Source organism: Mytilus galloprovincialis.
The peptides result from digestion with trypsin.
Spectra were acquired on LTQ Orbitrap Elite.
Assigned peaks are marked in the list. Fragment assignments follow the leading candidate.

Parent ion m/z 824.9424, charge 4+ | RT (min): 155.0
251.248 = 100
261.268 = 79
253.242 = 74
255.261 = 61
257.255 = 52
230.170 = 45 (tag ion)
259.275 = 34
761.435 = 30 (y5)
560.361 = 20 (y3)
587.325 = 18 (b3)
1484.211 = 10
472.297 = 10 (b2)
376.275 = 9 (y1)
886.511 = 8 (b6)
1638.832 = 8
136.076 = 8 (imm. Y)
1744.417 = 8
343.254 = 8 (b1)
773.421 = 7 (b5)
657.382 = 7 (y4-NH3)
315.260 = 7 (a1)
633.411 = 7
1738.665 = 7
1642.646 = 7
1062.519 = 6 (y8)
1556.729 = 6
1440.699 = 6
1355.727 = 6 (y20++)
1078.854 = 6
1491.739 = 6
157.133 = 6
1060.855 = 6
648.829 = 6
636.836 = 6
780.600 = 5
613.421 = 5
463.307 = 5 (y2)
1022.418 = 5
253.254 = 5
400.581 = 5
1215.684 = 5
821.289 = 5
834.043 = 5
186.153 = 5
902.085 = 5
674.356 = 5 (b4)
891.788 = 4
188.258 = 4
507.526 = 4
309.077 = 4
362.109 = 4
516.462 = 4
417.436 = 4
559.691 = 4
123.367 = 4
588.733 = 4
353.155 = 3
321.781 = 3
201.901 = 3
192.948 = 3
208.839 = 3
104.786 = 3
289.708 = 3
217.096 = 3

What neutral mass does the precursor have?
Applying (m/z − 1.00728) × 4 yields 3295.740 Da.

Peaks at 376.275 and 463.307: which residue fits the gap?
Measured gap 87.032 versus residue mass 87.032: a match to serine (S).

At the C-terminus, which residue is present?
K, that is, lysine.

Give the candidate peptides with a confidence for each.
#1 [TMT6plex]-LEDSVLK[TMT6plex]EVDDYTIRGEDSNPSK[TMT6plex] (99%)

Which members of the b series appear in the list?
b1, b2, b3, b4, b5 and b6.

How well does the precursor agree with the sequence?
Against the calculated m/z of 824.9421, the error is +0.4 ppm.

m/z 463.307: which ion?
Ion y2 is the peak at m/z 463.307: the last 2 residues (SK), charge 1+.

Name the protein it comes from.
Rootletin (MGAL_10B030738, A0A8B6DTX0), residues 49 to 71.